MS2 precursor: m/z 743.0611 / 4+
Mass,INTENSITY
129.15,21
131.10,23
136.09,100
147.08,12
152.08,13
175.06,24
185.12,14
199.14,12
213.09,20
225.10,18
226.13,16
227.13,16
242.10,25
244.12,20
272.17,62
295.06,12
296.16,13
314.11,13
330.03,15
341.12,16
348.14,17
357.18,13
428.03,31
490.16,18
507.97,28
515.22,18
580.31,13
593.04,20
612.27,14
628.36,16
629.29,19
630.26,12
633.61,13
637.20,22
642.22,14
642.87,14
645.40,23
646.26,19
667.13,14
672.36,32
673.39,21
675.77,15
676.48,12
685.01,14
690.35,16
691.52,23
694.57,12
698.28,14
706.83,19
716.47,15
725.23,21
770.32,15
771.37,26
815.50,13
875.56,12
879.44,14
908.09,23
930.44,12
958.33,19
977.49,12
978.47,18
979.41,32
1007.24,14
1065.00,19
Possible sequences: none found

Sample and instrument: Sample organism: Mus musculus. The data come from Orbitrap Fusion Lumos. Fragment tolerance: 0.5 m/z.